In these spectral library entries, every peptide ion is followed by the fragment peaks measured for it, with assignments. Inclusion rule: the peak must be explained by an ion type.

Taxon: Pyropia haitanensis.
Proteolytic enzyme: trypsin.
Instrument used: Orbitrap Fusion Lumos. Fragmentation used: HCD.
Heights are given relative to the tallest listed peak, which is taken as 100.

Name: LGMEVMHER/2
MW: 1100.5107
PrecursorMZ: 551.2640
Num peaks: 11
104.053 33 Imm-M
171.113 18 b2
175.118 23 y1
441.221 36 y3
466.207 31 y7++
494.718 36 y8++
572.262 90 y4
671.331 100 y5
800.376 93 y6
931.414 25 y7
988.444 92 y8
Match probability: 99%

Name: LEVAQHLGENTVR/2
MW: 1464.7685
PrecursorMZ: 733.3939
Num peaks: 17
175.119 24 y1
215.139 21 a2
243.134 65 b2
342.206 30 b3
413.234 14 b4
463.250 24 y8++
489.279 13 y4
562.805 18 y10++
612.329 29 y11++
675.345 87 y6
678.361 24 b6
788.429 74 y7
791.450 16 b7
925.488 100 y8
1053.548 49 y9
1124.596 50 y10
1223.628 17 y11
Match probability: 99%